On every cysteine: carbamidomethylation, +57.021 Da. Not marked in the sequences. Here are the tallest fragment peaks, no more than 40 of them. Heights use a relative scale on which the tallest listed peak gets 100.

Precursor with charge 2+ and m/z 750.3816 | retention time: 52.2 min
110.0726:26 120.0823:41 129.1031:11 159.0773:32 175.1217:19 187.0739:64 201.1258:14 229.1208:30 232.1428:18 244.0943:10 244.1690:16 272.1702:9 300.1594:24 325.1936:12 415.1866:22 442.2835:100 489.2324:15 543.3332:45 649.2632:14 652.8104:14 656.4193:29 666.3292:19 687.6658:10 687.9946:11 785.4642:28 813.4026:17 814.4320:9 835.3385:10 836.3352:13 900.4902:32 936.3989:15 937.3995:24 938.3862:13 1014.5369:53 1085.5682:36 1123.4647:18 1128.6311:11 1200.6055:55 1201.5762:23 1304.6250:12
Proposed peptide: DALDANDELTPLGR
How sure: 99%
Other possibilities: none
Molecular formula: C62H102N18O25
Theoretical neutral mass: 1498.7264 Da
Explained intensity: 62%
Bond coverage: 11 of 13
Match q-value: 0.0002
Protein: ATP-dependent RNA helicase A (DHX9, Q08211)
Protein positions: 840-853
Species: Homo sapiens
Observed mass: 1498.749 Da
Stretches of unproven order: D1-A2, P11-L12
Peak labels: 159.0773 = a2 | 175.1217 = y1 | 187.0739 = b2 | 201.1258 = int LD-CO | 229.1208 = int LD | 232.1428 = y2 | 300.1594 = b3 | 415.1866 = b4 | 442.2835 = y4 | 543.3332 = y5 | 656.4193 = y6 | 785.4642 = y7 | 900.4902 = y8 | 1014.5369 = y9 | 1085.5682 = y10 | 1200.6055 = y11

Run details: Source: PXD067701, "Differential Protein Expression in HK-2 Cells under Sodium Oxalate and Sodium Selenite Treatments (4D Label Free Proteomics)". Biological source: Homo sapiens. Conditions of this sample: strain: HK-2; material: cells; treatment: sodium oxalate. Enzyme: trypsin. MS instrument: Q Exactive | fragmentation: HCD.